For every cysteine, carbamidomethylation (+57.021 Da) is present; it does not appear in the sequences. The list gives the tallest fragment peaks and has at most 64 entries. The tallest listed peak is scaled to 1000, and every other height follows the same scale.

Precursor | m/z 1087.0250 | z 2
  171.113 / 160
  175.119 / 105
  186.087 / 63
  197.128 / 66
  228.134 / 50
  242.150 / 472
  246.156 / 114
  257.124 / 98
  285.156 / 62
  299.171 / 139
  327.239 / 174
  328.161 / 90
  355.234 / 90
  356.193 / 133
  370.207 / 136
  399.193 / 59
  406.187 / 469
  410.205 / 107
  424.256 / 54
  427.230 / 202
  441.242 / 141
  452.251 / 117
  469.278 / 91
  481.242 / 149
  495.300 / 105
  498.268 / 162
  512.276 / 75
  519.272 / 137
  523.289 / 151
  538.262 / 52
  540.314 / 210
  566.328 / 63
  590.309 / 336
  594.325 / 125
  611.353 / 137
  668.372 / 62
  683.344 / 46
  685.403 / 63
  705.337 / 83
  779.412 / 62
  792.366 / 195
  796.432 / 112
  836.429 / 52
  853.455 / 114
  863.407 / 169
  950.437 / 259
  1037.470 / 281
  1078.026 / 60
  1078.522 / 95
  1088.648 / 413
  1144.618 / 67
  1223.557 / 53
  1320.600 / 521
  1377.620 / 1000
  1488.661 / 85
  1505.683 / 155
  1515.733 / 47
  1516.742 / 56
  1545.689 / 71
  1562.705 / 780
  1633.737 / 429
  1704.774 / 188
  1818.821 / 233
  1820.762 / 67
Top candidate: VAAINAAGQGPWSSASDAICAR [0.99]
Theoretical neutral mass: 2172.0382 Da
Precursor error: -1.3 ppm
Share of listed intensity explained: 80%
Bond coverage: 20 of 21
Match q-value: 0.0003
Protein match: non-specific serine/threonine protein kinase (PSYICH_LOCUS4557, A0A9P0CR31)
Protein positions: 6786-6807
Protein's organism: Psylliodes chrysocephalus
Neutral mass: 2172.035 Da
Residues the ladder does not order: V1-A2
Fragment matches:
* 171.113 = b2
* 175.119 = y1
* 186.087 = int(NA)
* 228.134 = int(IN)
* 242.150 = b3
* 246.156 = y2
* 257.124 = int(NAA)
* 299.171 = int(AIN)
* 327.239 = a4
* 328.161 = int(AAGQ)
* 355.234 = b4
* 370.207 = int(AAIN)
* 406.187 = y3
* 452.251 = b5-NH3
* 469.278 = b5
* 519.272 = y4
* 523.289 = b6-NH3
* 540.314 = b6
* 590.309 = y5
* 594.325 = b7-NH3
* 611.353 = b7
* 668.372 = b8
* 705.337 = y6
* 779.412 = b9-NH3
* 792.366 = y7
* 796.432 = b9
* 836.429 = b10-NH3
* 853.455 = b10
* 863.407 = y8
* 950.437 = y9
* 1037.470 = y10
* 1078.026 = p-H2O++
* 1078.522 = p-NH3++
* 1223.557 = y11
* 1320.600 = y12
* 1377.620 = y13
* 1488.661 = y14-NH3
* 1505.683 = y14
* 1545.689 = y15-NH3
* 1562.705 = y15
* 1633.737 = y16
* 1704.774 = y17
* 1818.821 = y18

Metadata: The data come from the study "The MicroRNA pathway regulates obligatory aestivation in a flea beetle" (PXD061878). The specimen is from Psylliodes chrysocephalus. Enzyme used for proteolysis: trypsin. MS/MS on Q Exactive, fragmentation by HCD.